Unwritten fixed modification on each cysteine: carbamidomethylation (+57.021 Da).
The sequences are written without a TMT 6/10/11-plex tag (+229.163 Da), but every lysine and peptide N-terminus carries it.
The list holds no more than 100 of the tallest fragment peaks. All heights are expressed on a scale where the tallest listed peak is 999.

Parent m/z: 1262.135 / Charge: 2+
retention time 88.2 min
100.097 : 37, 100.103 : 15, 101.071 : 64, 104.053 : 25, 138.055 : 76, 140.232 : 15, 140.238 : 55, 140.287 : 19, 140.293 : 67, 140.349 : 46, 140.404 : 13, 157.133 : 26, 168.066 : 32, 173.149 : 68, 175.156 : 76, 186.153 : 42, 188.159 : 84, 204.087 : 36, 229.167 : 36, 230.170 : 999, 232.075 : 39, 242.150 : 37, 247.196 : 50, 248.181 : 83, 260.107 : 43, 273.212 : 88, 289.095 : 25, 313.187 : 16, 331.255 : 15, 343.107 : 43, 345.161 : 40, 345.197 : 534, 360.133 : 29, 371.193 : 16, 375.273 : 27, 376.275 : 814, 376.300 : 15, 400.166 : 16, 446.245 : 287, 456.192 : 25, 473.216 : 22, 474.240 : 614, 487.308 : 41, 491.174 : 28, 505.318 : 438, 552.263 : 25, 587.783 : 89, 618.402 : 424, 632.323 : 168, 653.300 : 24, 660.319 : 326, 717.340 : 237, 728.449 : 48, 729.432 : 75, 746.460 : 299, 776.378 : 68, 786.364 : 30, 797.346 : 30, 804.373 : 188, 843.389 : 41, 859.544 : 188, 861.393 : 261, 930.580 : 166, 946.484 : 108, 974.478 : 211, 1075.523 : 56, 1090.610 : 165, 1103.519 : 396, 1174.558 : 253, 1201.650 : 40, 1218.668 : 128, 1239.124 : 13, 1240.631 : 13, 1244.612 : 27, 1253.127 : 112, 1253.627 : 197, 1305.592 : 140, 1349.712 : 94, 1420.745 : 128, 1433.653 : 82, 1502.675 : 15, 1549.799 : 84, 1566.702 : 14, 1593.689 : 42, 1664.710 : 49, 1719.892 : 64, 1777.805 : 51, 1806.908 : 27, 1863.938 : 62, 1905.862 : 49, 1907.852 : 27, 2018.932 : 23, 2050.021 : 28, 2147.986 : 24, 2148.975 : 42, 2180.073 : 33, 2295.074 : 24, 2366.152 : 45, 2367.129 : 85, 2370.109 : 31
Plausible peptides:
* DEWGSGLEAMQCALQLEK [0.99]
Modified residues: only the fixed ones | Formula: C103[13C]8H177N25[15N]2O35S2 | Monoisotopic mass: 2522.2551 Da | Explained intensity: 85% | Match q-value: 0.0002 | Observed mass: 2522.255 Da | Stretches of unproven order: none
Matched peaks: 230.170 cleaved tag; 376.275 y1; 474.240 b2; 345.197 b1; 505.318 y2; 618.402 y3; 1103.519 b8; 660.319 b3; 746.460 y4; 446.245 a2; 861.393 b6; 1174.558 b9; 717.340 b4; 974.478 b7; 1253.627 p-NH3++; 859.544 y5; 804.373 b5; 632.323 a3; 930.580 y6; 1090.610 y7; 1305.592 b10; 1218.668 y8; 1420.745 y10; 1253.127 p-H2O++; 946.484 a7; 1349.712 y9; 1549.799 y11; 1433.653 b11; 729.432 y4-NH3; 776.378 a5; 1719.892 y13; 101.071 immonium Q; 1863.938 y15; 1075.523 a8; 1777.805 b14; 1905.862 b15; 1664.710 b13; 728.449 y4-H2O; 260.107 int(MQ); 1593.689 b12; 2148.975 b17 M+1; 843.389 b6-H2O; 487.308 y2-H2O; 1201.650 y8-NH3; 345.161 int(CAL); 232.075 int(CA); 242.150 int(LQ); 786.364 b5-H2O; 360.133 int(QCA); 491.174 int(AMQC); 2050.021 y16; 104.053 immonium M; 289.095 int(QC); 2147.986 b17; 2018.932 b16; 473.216 int(QCAL); 313.187 int(ALQ); 371.193 int(QLE)

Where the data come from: Sample: Oreochromis niloticus niloticus. The sample: fraction: 10. Cleaved with trypsin. Instrument: Q Exactive (fragmentation by HCD).